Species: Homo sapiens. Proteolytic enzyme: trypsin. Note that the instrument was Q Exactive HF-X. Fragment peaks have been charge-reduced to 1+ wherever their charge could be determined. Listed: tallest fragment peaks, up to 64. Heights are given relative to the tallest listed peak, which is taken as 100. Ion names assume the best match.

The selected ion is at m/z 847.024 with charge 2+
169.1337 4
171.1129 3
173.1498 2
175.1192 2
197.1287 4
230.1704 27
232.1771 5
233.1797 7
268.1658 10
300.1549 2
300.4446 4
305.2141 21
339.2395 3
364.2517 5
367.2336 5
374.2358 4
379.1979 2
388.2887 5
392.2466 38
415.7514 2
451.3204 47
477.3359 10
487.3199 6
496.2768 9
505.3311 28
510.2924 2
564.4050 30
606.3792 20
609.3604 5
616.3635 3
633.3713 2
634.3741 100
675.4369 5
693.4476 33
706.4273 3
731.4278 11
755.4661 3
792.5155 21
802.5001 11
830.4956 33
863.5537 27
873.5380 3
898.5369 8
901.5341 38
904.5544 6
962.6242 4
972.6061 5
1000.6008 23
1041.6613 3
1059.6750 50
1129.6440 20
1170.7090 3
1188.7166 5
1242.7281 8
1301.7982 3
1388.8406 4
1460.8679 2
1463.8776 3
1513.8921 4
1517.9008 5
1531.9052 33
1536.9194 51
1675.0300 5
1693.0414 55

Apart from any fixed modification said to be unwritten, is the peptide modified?
Yes, it is modified: a TMTpro tag on the N-terminus and a TMTpro tag on K10.

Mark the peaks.
b3+ 634.3741, p+ 1693.0414, y7+ 1059.6750, y1+ 451.3204, b1+ 392.2466, b6+ 901.5341, b5+ 830.4956, y3+ 693.4476, y2+ 564.4050, b2+ 505.3311, y5+ 863.5537, b7+ 1000.6008, intact tag 305.2141, y4+ 792.5155, a3+ 606.3792, b8+ 1129.6440, a5+ 802.5001, b4+ 731.4278, internal PVA 268.1658, a2+ 477.3359, internal PVAVE 496.2768, b9+ 1242.7281, b2-H2O+ 487.3199, a1+ 364.2517, y3-H2O+ 675.4369, internal PVAV 367.2336, y8+ 1188.7166, internal PVAVEL 609.3604, a7+ 972.6061, internal PV 197.1287, internal PV-CO 169.1337, y6+ 962.6242, y9+ 1301.7982, a6+ 873.5380, y8-H2O+ 1170.7090, b3-H2O+ 616.3635, internal VA 171.1129, y7-H2O+ 1041.6613, internal AVE 300.1549

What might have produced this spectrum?
1. (+304.21)-SLEPVAVELK(+304.21) 99%

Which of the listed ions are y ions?
y1, y2, y3, y4, y5, y6, y7, y8 and y9.

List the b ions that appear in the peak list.
b1, b2, b3, b4, b5, b6, b7, b8 and b9.